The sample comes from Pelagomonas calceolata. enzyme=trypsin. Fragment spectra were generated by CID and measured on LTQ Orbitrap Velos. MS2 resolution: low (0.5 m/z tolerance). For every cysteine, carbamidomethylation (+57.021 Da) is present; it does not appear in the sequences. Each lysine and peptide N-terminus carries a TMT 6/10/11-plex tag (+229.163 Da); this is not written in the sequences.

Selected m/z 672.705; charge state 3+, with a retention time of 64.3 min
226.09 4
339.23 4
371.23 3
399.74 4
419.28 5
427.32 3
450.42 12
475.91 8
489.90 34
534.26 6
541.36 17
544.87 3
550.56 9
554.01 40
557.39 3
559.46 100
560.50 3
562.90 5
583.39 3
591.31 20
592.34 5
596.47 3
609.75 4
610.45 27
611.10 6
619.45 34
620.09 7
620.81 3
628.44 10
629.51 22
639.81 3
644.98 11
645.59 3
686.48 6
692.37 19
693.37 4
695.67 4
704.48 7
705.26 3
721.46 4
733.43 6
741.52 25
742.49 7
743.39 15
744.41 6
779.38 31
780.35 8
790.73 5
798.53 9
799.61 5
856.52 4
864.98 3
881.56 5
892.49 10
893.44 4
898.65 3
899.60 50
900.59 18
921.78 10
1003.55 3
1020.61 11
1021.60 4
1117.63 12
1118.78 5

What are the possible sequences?
1) IVDALGTPQLSTGDMLR: 99%

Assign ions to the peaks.
y10++ at 559.46; b7+ at 899.60; b9-H2O++ at 554.01; b10++ at 619.45; b8-H2O++ at 489.90; y7+ at 779.38; b5+ at 741.52; y12-H2O++ at 629.51; y5+ at 591.31; y6+ at 692.37; b7+ isotope at 900.59; y10+ at 1117.63; b7++ at 450.42; y9+ at 1020.61; b4+ at 628.44; y8+ at 892.49; b16++ at 921.78; b6+ at 798.53; y10-H2O++ at 550.56; y7+ isotope at 780.35; b5+ isotope at 742.49; b12-H2O++ at 704.48; y4+ at 534.26; y5+ isotope at 592.34; b9++ at 562.90; y10+ isotope at 1118.78; b7-H2O+ at 881.56; y3+ at 419.28; y8+ isotope at 893.44; y6+ isotope at 693.37; y9+ isotope at 1021.60; y9-NH3+ at 1003.55; b15++ at 864.98; b3+ at 557.39

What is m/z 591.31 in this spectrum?
The ion at m/z 591.31 is y5+, corresponding to the last 5 residues (GDMLR), charge 1+.